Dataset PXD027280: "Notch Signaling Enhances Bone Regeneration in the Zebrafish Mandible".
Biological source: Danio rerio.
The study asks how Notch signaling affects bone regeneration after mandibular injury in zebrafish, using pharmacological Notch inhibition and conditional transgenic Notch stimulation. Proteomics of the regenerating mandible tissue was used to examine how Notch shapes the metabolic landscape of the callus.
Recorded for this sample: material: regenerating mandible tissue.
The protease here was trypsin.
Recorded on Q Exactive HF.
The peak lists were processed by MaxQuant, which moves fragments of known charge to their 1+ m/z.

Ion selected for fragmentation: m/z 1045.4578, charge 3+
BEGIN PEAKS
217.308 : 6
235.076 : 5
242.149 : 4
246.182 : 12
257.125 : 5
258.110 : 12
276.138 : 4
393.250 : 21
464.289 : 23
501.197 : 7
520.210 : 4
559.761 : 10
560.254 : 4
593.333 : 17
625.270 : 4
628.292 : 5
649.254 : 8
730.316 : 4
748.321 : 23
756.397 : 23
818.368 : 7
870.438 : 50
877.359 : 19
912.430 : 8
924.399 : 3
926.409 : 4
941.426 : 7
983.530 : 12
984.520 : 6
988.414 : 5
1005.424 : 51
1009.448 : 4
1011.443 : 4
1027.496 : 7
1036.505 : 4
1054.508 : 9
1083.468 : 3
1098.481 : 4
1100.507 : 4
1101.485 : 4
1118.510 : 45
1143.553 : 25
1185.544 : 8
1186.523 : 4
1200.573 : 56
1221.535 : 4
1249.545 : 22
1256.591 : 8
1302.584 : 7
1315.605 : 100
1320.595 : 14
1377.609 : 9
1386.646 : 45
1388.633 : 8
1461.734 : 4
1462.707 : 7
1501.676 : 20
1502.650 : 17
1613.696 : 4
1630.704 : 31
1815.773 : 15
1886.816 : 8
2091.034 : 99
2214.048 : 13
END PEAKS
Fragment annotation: 1200.573 -> y10; 1005.424 -> b8; 870.438 -> y7; 1118.510 -> b9; 1143.553 -> y9; 756.397 -> y6; 464.289 -> y4; 748.321 -> b6; 1249.545 -> b10; 393.250 -> y3; 877.359 -> b7; 593.333 -> y5; 1320.595 -> b11; 983.530 -> y8; 246.182 -> y2; 258.110 -> EQ internal; 559.761 -> b9(2+); 1377.609 -> b12; 1054.508 -> b9-64; 649.254 -> b5; 1256.591 -> b11-64; 1185.544 -> y21-17(2+); 941.426 -> b8-64; 1302.584 -> b11-18; 257.125 -> AGQ internal; 1100.507 -> b9-18; 625.270 -> b10(2+); 242.149 -> QL internal; 1101.485 -> b9-17; 730.316 -> b6-18; 276.138 -> b2; 520.210 -> b4
Rank 1: M[+15.9949]KEDEVEQLMAGQEDANGC[+57.0215]INYEAFVK
Reliability: 90%
Close rivals: -
Mods: oxidation on M1 and carbamidomethylation on C19
Chemical formula: C131H204N34O49S3
Error: -5.2 ppm
Intensity explained: 53%
Backbone bonds with an ion: 19 of 26
From protein: Atrial myosin light chain (myl13, Q7ZUB0)
Organism: Danio rerio